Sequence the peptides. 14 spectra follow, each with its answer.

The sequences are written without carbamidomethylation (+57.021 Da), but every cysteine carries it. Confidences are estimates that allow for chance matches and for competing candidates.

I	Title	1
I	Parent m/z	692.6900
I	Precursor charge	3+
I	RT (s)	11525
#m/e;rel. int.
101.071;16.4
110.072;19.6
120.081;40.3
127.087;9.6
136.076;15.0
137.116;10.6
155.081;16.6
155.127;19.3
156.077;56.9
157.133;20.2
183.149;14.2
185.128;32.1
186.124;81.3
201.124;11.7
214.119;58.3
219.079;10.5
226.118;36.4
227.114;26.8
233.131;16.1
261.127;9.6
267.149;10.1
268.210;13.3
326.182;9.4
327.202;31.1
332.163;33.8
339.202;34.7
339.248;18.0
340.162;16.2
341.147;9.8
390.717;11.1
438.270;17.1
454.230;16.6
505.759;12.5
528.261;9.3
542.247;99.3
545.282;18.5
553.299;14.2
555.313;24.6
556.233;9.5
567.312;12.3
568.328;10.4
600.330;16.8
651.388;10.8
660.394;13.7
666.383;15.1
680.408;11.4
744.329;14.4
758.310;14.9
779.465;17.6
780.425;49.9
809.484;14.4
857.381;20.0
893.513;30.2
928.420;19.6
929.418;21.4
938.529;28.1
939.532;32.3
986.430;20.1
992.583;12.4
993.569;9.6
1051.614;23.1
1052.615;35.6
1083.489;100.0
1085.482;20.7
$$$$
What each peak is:
156.077	y1
227.114	y2
326.182	y3
528.261	y5
744.329	y7
929.418	y10
986.430	y11
1083.489	y12
542.247	y12^2
214.119	b2
327.202	b3
555.313	b5
780.425	b7
893.513	b8
992.583	b9
186.124	a2
127.087	PG-CO internal
155.081	PG internal
226.118	PQ internal
339.202	PQL internal
340.162	PGGGA internal
341.147	DPQ internal
438.270	PQLV internal
454.230	LDPQ internal
101.071	imm Q
110.072	imm H
Suggested sequence: NVLLDPQLVPGGGASEMAVAH via the M+1 peak (0.90)
Intensity explained: 56%; Protein match: T-complex protein 1 subunit gamma (CCT3, P49368); Taxon: Homo sapiens; Neutral mass: 2075.048 Da (M+1 peak)

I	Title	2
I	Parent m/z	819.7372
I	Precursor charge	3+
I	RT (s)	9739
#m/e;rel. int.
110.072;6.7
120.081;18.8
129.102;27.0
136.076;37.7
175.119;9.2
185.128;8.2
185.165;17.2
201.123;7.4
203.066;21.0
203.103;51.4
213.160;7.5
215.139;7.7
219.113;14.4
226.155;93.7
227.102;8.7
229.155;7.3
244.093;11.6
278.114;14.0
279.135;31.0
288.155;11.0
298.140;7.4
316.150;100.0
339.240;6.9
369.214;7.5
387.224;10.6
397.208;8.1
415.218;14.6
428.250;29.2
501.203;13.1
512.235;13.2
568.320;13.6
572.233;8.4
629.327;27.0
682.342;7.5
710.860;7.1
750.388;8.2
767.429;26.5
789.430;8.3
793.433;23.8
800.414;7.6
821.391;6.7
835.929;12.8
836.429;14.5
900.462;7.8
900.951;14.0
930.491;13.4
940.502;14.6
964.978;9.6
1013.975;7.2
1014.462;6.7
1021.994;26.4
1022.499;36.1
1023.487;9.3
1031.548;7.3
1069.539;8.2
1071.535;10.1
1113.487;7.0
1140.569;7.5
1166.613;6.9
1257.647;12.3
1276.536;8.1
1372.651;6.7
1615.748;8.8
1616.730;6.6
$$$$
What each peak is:
203.103	y2
428.250	y4
767.429	y7
930.491	y8
1166.613	y10
800.414	y14^2
835.929	y15^2
964.978	y17^2
1021.994	y18^2
1071.535	y19^2
203.066	b2
316.150	b3
415.218	b4
298.140	b3-H2O
397.208	b4-H2O
512.235	b5-NH3
288.155	a3
387.224	a4
185.165	LV-CO internal
213.160	LV internal
226.155	PK internal
227.102	PE internal
244.093	NE internal
339.240	LPK internal
110.072	imm H
120.081	imm F
136.076	imm Y
836.429	y15^2+i
1022.499	y18^2+i
Suggested sequence: SDLVNEEATGQFHVYPELPKPS (0.99)
Precursor mass error: +1.5 ppm; Intensity explained: 62%; Neutral mass: 2456.190 Da

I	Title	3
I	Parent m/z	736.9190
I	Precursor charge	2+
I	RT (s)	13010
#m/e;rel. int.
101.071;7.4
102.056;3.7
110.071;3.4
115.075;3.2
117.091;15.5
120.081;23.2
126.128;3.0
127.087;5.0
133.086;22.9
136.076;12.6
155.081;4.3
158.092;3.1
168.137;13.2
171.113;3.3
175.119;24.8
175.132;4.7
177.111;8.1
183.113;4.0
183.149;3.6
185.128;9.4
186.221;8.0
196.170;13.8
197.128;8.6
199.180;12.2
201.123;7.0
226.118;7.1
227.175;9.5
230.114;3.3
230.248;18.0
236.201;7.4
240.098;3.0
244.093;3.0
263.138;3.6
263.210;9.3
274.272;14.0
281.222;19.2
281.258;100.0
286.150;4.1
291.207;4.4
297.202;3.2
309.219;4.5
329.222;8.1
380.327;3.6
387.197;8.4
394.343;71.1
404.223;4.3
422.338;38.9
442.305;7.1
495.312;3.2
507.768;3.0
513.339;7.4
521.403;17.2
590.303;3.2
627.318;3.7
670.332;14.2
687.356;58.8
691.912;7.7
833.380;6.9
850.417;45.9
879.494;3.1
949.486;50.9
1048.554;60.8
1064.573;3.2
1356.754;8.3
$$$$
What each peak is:
175.119	y1
404.223	y3
590.303	y4
687.356	y5
850.417	y6
949.486	y7
1048.554	y8
158.092	y1-NH3
286.150	y2-NH3
387.197	y3-NH3
670.332	y5-NH3
101.071	imm Q
136.076	imm Y
Suggested sequence: [+42.0106]-RLLVVYPWTQR (0.99)
Precursor mass error: -4.4 ppm; Intensity explained: 34%; Neutral mass: 1471.823 Da

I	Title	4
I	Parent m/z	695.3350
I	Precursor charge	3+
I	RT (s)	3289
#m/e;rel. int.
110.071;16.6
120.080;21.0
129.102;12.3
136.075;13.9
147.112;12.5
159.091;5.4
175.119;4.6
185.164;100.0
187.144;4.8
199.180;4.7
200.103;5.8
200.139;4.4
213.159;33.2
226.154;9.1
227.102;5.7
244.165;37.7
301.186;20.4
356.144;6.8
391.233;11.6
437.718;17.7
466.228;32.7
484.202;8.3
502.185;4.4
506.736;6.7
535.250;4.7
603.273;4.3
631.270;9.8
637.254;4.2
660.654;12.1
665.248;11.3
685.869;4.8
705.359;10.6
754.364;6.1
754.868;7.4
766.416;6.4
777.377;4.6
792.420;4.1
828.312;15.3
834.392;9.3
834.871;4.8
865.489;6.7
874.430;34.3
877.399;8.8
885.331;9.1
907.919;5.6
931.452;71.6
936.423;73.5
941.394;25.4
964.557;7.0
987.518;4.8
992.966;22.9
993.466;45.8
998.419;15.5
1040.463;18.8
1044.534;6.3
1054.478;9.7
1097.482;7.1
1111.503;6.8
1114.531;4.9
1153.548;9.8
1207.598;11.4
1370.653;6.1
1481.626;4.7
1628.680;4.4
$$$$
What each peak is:
301.186	y3
705.359	y6
834.392	y7
931.452	y8
466.228	y8^2
1044.534	y9
1207.598	y10
1370.653	y11
754.364	y12^2
907.919	y14^2
936.423	y15^2
992.966	y16^2
213.159	b2
877.399	b7
1040.463	b8
1153.548	b9
185.164	a2
226.154	PK internal
227.102	PE internal
356.144	PEE internal
484.202	PEEQ internal
502.185	GFCH internal
631.270	PEEQF internal
110.071	imm H
120.080	imm F
136.075	imm Y
754.868	y12^2+i
993.466	y16^2+i
Suggested sequence: VLGFCHYYLPEEQFPKG (0.99)
Precursor mass error: -2.0 ppm; Intensity explained: 63%; Protein match: Sodium/potassium-transporting ATPase subunit alpha-3 (ATP1A3, P13637); Taxon: Homo sapiens; Neutral mass: 2082.983 Da

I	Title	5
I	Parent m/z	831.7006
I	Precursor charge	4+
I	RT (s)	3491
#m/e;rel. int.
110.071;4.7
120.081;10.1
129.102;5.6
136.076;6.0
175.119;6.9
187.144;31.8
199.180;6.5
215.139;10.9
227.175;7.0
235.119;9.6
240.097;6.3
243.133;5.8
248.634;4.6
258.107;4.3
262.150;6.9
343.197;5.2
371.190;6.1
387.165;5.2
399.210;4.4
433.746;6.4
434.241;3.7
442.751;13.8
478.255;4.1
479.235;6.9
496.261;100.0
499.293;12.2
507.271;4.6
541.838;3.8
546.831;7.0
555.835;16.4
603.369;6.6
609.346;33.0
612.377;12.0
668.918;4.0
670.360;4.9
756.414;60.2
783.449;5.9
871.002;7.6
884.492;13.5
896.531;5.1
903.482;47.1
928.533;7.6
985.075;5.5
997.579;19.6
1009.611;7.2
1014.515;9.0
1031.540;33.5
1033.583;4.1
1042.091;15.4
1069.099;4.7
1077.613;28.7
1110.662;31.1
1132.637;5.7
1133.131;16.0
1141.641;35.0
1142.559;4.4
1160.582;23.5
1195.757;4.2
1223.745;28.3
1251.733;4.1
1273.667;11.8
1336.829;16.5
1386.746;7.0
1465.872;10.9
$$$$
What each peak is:
175.119	y1
262.150	y2
399.210	y3
496.261	y4
248.634	y4^2
609.346	y5
756.414	y6
903.482	y7
1031.540	y8
1160.582	y9
1273.667	y10
1386.746	y11
478.255	y4-H2O
479.235	y4-NH3
1014.515	y8-NH3
507.271	y8-H2O^2
199.180	IL-CO internal
215.139	LE-CO internal
227.175	IL internal
235.119	PH internal
240.097	EQ-H2O internal
243.133	LE internal
258.107	EQ internal
371.190	LEQ internal
110.071	imm H
120.081	imm F
136.076	imm Y
Suggested sequence: [+42.0106]-CFTAYHLAKHRKRILLLEQFFLPHSR (0.90)
Precursor mass error: -8.8 ppm; Intensity explained: 51%; Protein match: Peroxisomal sarcosine oxidase (PIPOX, Q9P0Z9); Taxon: Homo sapiens; Neutral mass: 3322.773 Da

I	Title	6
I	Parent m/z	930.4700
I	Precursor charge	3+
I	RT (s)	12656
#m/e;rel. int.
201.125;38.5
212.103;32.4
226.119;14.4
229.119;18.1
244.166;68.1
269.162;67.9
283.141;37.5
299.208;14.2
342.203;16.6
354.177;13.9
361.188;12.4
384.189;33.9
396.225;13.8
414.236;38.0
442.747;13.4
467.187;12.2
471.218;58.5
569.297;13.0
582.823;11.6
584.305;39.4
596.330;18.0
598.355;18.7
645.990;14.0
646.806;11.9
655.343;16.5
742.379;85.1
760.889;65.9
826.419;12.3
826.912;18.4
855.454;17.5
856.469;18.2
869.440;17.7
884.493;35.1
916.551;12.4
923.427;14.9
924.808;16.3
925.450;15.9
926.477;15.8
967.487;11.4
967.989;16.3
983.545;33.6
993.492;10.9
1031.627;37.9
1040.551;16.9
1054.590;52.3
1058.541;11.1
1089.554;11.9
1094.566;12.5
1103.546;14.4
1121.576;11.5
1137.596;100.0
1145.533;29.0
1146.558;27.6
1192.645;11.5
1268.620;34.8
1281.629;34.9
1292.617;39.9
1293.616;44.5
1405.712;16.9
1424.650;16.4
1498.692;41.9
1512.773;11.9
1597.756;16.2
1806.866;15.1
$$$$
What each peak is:
269.162	y2
384.189	y3
471.218	y4
584.305	y5
655.343	y6
742.379	y7
855.454	y8
1040.551	y10
1137.596	y11
569.297	y11^2
1268.620	y12
1498.692	y14
1597.756	y15
299.208	b3
414.236	b4
598.355	b6
884.493	b9
442.747	b9^2
983.545	b10
1054.590	b11
596.330	b12^2
760.889	b15^2
826.419	b16^2
967.487	b19^2
396.225	b4-H2O
1058.541	b21-H2O^2
201.125	LS internal
212.103	PN internal
229.119	DL internal
283.141	PNA internal
467.187	HVDD internal
967.989	b19^2+i
Suggested sequence: KVADALTNAVAHVDDMPNALSALSDLH via the M+1 peak (0.90)
Intensity explained: 62%; Protein match: Hemoglobin subunit alpha (HBA1, P69905); Taxon: Homo sapiens; Neutral mass: 2788.388 Da (M+1 peak)

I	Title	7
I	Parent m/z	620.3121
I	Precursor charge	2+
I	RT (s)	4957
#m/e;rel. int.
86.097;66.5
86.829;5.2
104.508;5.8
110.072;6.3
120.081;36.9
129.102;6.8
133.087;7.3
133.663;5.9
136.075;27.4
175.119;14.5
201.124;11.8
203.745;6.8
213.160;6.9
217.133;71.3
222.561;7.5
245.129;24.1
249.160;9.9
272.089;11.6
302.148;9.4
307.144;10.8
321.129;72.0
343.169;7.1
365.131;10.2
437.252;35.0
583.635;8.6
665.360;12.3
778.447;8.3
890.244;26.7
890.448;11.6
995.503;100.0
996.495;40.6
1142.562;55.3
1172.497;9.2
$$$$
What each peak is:
175.119	y1
437.252	y3
665.360	y5
778.447	y6
995.503	y8
1142.562	y9
245.129	b2
302.148	b3
217.133	a2
365.131	FGC internal
86.097	imm L/I
120.081	imm F
136.075	imm Y
Suggested sequence: PFGCLLDYVR (0.99)
Precursor mass error: -1.7 ppm; Intensity explained: 63%; Protein match: Epidermal growth factor receptor (EGFR, P00533); Taxon: Homo sapiens; Neutral mass: 1238.610 Da

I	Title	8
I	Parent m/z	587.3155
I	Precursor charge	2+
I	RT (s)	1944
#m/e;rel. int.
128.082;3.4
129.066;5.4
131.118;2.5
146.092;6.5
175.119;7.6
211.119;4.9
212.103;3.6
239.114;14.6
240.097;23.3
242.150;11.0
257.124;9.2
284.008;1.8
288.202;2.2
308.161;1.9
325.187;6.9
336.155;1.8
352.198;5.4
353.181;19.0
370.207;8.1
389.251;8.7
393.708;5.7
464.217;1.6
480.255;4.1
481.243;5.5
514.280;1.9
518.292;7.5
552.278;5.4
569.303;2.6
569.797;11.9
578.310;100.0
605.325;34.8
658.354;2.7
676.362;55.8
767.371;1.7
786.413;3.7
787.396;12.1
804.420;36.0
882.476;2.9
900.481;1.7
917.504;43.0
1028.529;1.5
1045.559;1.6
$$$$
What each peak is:
175.119	y1
288.202	y2
389.251	y3
518.292	y4
605.325	y5
676.362	y6
804.420	y7
917.504	y8
1045.559	y9
257.124	b2
370.207	b3
569.303	b5
658.354	y6-H2O
786.413	y7-H2O
787.396	y7-NH3
393.708	y7-H2O^2
900.481	y8-NH3
1028.529	y9-NH3
514.280	y9-H2O^2
239.114	b2-H2O
240.097	b2-NH3
352.198	b3-H2O
353.181	b3-NH3
480.255	b4-H2O
481.243	b4-NH3
552.278	b5-NH3
767.371	b7-H2O
578.310	precursor-H2O^2
242.150	QL internal
Suggested sequence: QQLQASETLR (0.99)
Precursor mass error: +1.3 ppm; Intensity explained: 89%; Protein match: A-kinase anchor protein 9 (AKAP9, Q99996); Taxon: Homo sapiens; Neutral mass: 1172.616 Da

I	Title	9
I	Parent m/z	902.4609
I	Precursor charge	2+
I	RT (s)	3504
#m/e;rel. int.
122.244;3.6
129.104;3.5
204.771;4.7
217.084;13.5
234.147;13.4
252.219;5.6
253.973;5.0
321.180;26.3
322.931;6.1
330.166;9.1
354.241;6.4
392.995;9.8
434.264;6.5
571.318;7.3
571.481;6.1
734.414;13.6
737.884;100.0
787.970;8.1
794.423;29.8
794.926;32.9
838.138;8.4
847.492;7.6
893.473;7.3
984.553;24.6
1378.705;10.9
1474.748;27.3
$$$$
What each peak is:
234.147	y2
321.180	y3
434.264	y4
734.414	y7
847.492	y8
984.553	y9
1474.748	y13
737.884	y13^2
794.423	y14^2
217.084	b2
330.166	b3
129.104	y1-H2O
893.473	precursor-H2O^2
794.926	y14^2+i
Suggested sequence: TDLPTYEHIQTALSSK (0.99)
Precursor mass error: +1.2 ppm; Intensity explained: 79%; Protein match: Mitochondrial-processing peptidase subunit alpha (PMPCA, Q10713); Taxon: Homo sapiens; Neutral mass: 1802.907 Da

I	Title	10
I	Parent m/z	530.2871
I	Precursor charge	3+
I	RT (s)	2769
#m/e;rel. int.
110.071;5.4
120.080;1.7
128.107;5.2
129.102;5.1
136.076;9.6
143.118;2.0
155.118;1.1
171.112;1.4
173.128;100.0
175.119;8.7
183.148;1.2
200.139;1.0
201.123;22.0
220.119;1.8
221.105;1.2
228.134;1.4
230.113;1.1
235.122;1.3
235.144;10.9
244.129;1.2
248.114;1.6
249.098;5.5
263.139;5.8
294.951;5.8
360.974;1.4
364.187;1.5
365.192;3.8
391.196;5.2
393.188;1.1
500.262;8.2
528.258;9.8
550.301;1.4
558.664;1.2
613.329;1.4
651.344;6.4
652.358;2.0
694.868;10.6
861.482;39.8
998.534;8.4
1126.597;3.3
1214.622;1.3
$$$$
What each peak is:
175.119	y1
550.301	y4
651.344	y5
861.482	y7
998.534	y8
1126.597	y9
694.868	y11^2
201.123	b2
364.187	b3
173.128	a2
200.139	VQ-CO internal
228.134	VQ internal
235.144	VY-CO internal
263.139	VY internal
365.192	VQH internal
391.196	YVQ internal
528.258	YVQH internal
110.071	imm H
120.080	imm F
136.076	imm Y
Suggested sequence: TVYVQHPITFLDR (0.99)
Precursor mass error: -0.9 ppm; Intensity explained: 83%; Protein match: Lipopolysaccharide-induced tumor necrosis factor-alpha factor (LITAF, Q99732); Taxon: Homo sapiens; Neutral mass: 1587.839 Da

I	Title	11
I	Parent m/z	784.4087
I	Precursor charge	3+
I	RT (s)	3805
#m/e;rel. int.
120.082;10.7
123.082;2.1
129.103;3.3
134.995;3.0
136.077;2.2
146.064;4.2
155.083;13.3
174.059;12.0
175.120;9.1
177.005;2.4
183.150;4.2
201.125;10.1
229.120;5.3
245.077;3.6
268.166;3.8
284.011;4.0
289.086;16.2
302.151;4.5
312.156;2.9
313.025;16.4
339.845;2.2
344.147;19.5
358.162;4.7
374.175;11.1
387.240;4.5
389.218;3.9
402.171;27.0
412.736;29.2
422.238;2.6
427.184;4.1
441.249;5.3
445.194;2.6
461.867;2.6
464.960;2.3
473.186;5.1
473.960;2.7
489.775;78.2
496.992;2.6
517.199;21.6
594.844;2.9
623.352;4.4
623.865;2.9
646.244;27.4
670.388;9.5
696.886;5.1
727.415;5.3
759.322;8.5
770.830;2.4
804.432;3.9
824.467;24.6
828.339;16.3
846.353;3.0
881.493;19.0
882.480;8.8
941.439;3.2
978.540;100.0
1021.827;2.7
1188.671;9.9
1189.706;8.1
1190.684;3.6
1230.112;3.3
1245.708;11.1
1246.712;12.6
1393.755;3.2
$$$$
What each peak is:
175.120	y1
389.218	y3
670.388	y6
727.415	y7
824.467	y8
412.736	y8^2
881.493	y9
441.249	y9^2
978.540	y10
489.775	y10^2
1188.671	y12
594.844	y12^2
1245.708	y13
623.352	y13^2
696.886	y14^2
174.059	b1
289.086	b2
402.171	b3
517.199	b4
646.244	b5
759.322	b6
846.353	b7
828.339	b7-H2O
941.439	b8-H2O
146.064	a1
374.175	a3
155.083	GP internal
201.125	LS internal
229.120	DL internal
245.077	DE internal
268.166	GPL internal
302.151	FGP internal
344.147	DLD internal
358.162	LDE internal
445.194	DELS internal
120.082	imm F
1246.712	y13+i
Suggested sequence: [+42.0106]-MDLDELSLFGPLPGPGPALVDR (0.99)
Precursor mass error: +7.0 ppm; Intensity explained: 84%; Protein match: Cytohesin-interacting protein (CYTIP, O60759); Taxon: Homo sapiens; Neutral mass: 2350.204 Da

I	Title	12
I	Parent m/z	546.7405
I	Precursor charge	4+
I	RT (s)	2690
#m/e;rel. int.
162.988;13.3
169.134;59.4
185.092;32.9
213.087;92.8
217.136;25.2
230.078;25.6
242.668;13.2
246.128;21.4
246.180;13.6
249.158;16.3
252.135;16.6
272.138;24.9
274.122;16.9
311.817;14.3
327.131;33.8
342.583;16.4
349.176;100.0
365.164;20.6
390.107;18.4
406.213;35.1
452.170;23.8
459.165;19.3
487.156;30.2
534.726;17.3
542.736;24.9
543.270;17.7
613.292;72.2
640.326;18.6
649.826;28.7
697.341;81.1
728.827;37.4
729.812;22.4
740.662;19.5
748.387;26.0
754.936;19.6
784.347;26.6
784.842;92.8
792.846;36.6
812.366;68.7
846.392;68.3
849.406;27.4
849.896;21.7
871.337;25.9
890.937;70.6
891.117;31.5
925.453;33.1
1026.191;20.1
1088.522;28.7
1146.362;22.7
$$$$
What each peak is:
246.180	y2
406.213	y3
543.270	y4
272.138	y4^2
640.326	y5
697.341	y6
349.176	y6^2
812.366	y7
925.453	y8
1088.522	y9
613.292	y10^2
728.827	y12^2
792.846	y13^2
849.406	y14^2
213.087	b2
327.131	b3
487.156	b4
784.347	y13-NH3^2
185.092	a2
459.165	a4
230.078	DN internal
246.128	CI-CO internal
274.122	CI internal
390.107	DNC internal
452.170	GPHC internal
Suggested sequence: PDNCIQCAHYIDGPHCVK (0.99)
Precursor mass error: -0.8 ppm; Intensity explained: 57%; Protein match: Epidermal growth factor receptor (EGFR, P00533); Taxon: Homo sapiens; Neutral mass: 2182.933 Da

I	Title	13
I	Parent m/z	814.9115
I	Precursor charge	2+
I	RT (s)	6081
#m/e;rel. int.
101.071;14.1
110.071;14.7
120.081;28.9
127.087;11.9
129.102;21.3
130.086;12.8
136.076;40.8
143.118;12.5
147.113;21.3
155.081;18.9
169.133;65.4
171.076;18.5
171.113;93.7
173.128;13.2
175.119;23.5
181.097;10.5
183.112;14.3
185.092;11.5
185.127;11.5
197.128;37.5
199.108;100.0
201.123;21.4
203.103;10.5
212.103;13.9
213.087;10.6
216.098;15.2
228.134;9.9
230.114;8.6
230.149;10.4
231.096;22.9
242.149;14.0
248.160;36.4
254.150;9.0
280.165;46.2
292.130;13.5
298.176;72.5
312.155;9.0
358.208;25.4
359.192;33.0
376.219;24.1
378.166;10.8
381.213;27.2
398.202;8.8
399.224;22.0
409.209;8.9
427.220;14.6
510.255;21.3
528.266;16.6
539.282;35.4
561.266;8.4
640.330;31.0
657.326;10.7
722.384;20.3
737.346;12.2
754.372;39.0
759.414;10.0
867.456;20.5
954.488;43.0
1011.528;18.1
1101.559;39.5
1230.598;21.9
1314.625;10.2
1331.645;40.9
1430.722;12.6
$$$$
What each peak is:
147.113	y1
248.160	y2
376.219	y3
539.282	y4
640.330	y5
754.372	y6
867.456	y7
954.488	y8
1101.559	y9
1230.598	y10
1331.645	y11
1430.722	y12
199.108	b2
298.176	b3
399.224	b4
528.266	b5
129.102	y1-H2O
130.086	y1-NH3
230.149	y2-H2O
358.208	y3-H2O
359.192	y3-NH3
737.346	y6-NH3
1314.625	y11-NH3
181.097	b2-H2O
280.165	b3-H2O
381.213	b4-H2O
510.255	b5-H2O
657.326	b6-H2O
171.113	a2
169.133	PV-CO internal
173.128	VT-CO internal
183.112	VT-H2O internal
197.128	PV internal
201.123	VT internal
203.103	TE-CO internal
212.103	QT-H2O internal
213.087	TE-H2O internal
216.098	NT internal
228.134	LN internal
230.114	QT internal
231.096	TE internal
292.130	YQ internal
378.166	TEF internal
427.220	PVTE internal
101.071	imm Q
120.081	imm F
136.076	imm Y
Suggested sequence: TPVTEFSLNTYQTK (0.99)
Precursor mass error: -0.6 ppm; Intensity explained: 85%; Protein match: Collagen alpha-3(VI) chain (COL6A3, P12111); Taxon: Homo sapiens; Neutral mass: 1627.808 Da

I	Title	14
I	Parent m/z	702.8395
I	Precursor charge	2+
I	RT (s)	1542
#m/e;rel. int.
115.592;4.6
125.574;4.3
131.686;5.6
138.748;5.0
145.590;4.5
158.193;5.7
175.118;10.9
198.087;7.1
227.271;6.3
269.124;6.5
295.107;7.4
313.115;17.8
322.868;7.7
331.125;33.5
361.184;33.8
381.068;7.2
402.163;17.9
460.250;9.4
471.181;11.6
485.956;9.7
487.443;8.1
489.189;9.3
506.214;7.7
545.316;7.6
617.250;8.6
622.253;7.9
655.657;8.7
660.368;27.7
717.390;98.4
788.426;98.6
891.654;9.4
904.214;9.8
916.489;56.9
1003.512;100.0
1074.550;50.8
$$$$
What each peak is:
175.118	y1
361.184	y3
460.250	y4
660.368	y6
717.390	y7
788.426	y8
916.489	y9
1003.512	y10
1074.550	y11
331.125	b3
402.163	b4
489.189	b5
617.250	b6
313.115	b3-H2O
471.181	b5-H2O
Suggested sequence: N[+0.9840]SQASQAGSLVGER (0.95); alternatively NSQ[+0.9840]ASQAGSLVGER (0.05)
Precursor mass error: +0.3 ppm; Intensity explained: 81%; Protein match: B-cell CLL/lymphoma 6 member B protein (BCL6B, Q8N143); Taxon: Homo sapiens; Neutral mass: 1403.664 Da

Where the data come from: Species of origin: Homo sapiens. Ions fragmented via HCD.